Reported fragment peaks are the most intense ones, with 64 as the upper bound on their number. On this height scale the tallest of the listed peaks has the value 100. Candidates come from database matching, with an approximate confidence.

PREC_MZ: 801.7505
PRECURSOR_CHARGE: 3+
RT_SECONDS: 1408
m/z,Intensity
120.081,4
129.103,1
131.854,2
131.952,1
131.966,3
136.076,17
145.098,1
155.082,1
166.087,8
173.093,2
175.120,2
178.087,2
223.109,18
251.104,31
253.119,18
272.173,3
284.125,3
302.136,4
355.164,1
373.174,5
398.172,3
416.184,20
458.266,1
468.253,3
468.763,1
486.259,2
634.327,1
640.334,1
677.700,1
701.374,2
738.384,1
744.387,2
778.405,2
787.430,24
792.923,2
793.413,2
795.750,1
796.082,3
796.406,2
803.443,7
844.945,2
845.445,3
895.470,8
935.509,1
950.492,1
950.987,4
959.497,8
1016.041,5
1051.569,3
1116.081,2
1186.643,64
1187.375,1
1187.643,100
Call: ATEALQTDPQKGLDTFEVQRR
Conf.: probable, 90%
Modifications: none; Precursor error: +4.4 ppm; Share of listed intensity explained: 23%; Bonds covered: 9 of 20; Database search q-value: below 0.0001; Protein match: Cation-transporting ATPase, E1-E2 family (DVU_1993, Q72AJ9); Stretches of unproven order: A1-T2, P9-D14, T15-R20
Assigned peaks: 120.081 = Imm-F; 145.098 = a2; 155.082 = b2-H2O; 173.093 = b2; 175.120 = y1; 284.125 = b3-H2O; 302.136 = b3; 355.164 = b4-H2O; 373.174 = b4; 458.266 = a5; 486.259 = b5; 701.374 = y18+++; 744.387 = y19+++; 787.430 = y13++; 795.750 = precursor-H2O+++; 796.082 = precursor-NH3+++; 844.945 = y14++; 845.445 = y14++ isotope; 895.470 = y15++; 935.509 = y7; 950.492 = y16-H2O++; 950.987 = y16-NH3++; 959.497 = y16++; 1016.041 = y17++; 1116.081 = y19++

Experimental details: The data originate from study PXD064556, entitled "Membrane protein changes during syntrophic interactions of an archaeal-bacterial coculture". Species in the dataset: Nitratidesulfovibrio vulgaris str. Hildenborough and Methanococcus maripaludis S2. Experimental condition: material: whole cells; medium: CCMA medium, anaerobic, 37 °C; time: stationary phase. The proteins underwent trypsin digestion. The fragmentation method was HCD, and the measurements were made on Orbitrap Exploris 480.